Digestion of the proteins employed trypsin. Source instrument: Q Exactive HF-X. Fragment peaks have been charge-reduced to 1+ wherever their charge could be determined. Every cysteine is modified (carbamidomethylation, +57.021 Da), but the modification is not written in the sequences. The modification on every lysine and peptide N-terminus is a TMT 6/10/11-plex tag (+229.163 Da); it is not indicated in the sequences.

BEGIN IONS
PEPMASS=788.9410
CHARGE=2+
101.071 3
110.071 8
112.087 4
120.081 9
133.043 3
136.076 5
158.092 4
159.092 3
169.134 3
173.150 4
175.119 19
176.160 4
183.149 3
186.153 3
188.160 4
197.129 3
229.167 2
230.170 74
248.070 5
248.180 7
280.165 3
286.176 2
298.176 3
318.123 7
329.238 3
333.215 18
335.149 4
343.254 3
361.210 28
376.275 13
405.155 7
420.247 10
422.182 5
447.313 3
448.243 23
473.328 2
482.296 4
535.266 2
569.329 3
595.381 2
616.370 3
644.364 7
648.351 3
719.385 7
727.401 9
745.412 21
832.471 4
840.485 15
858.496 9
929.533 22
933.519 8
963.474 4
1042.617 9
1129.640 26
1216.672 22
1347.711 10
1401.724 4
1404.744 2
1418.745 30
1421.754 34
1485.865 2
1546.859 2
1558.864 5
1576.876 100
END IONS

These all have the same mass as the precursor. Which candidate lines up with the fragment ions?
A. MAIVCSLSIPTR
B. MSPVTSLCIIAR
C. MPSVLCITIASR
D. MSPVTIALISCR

MSPVTIALISCR, labeled D. A count of matched b and y ions gives 3 for A, 9 for B, 5 for C and 17 for D.

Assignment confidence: 99%
Annotated peaks: {"112.087": "Imm-R-NH3", "133.043": "Imm-C(cam)", "158.092": "y1-NH3", "169.134": "PV-CO internal", "175.119": "y1", "197.129": "PV internal", "230.170": "cleaved tag", "248.070": "SC internal", "280.165": "PVT-H2O internal", "286.176": "TIA internal", "298.176": "PVT internal", "318.123": "y2-NH3", "333.215": "a1", "335.149": "y2", "361.210": "b1", "405.155": "y3-NH3", "420.247": "a2", "422.182": "y3", "448.243": "b2", "482.296": "PVTIA internal", "535.266": "y4", "595.381": "PVTIAL internal", "616.370": "a4", "644.364": "b4", "648.351": "y5", "719.385": "y6", "727.401": "b5-H2O", "745.412": "b5", "832.471": "y7", "840.485": "b6-H2O", "858.496": "b6", "929.533": "b7", "933.519": "y8", "1042.617": "b8", "1129.640": "y10", "1216.672": "y11", "1576.876": "prec"}